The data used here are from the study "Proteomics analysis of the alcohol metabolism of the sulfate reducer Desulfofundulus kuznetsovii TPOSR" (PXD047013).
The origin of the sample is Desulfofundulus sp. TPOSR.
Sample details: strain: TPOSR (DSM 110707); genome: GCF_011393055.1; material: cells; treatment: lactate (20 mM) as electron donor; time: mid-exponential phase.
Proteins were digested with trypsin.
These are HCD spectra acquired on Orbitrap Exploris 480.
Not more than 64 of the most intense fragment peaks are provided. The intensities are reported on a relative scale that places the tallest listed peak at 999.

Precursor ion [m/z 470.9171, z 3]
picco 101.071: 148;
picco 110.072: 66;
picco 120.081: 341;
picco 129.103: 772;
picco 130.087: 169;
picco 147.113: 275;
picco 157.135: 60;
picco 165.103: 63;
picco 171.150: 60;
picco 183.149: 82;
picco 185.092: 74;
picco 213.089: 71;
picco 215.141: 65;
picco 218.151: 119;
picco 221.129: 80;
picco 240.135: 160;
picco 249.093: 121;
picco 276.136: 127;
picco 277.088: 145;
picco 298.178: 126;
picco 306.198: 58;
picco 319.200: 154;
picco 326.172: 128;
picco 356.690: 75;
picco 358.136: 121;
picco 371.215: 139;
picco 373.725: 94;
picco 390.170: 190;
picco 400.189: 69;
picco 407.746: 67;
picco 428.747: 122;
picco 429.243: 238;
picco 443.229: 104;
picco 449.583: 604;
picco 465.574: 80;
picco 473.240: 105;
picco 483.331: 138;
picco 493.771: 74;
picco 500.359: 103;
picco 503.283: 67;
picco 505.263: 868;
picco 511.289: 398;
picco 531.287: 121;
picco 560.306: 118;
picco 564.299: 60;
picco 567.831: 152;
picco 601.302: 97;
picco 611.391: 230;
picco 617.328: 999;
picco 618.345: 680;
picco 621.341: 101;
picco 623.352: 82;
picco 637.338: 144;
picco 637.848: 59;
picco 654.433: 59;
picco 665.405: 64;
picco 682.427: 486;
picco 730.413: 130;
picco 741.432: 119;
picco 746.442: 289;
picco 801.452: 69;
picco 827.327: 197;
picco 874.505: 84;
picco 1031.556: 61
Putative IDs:
1. M(ox)EIFQKIGETAK (very high)
Elemental formula: C62H103N15O20S
Monoisotopic mass: 1409.7225 Da
Explained intensity: 57%
Measured neutral mass: 1409.729 Da
Marked peaks: imm(Q) = 101.071, imm(F) = 120.081, y1-H2O = 129.103, y1-NH3 = 130.087, y1 = 147.113, b2-CH4SO = 213.089, y2 = 218.151, a2 = 249.093, int FQ = 276.136, b2 = 277.088, y3 = 319.200, b3-CH4SO = 326.172, y7²⁺ = 373.725, b3 = 390.170, y8-H2O²⁺ = 428.747, y8-NH3²⁺ = 429.243, prec-CH4SO³⁺ = 449.583, b4-CH4SO = 473.240, y5 = 505.263, y9²⁺ = 511.289, y10²⁺ = 567.831, b5-CH4SO = 601.302, y6 = 618.345, y11-H2O²⁺ = 623.352, y7 = 746.442, y8 = 874.505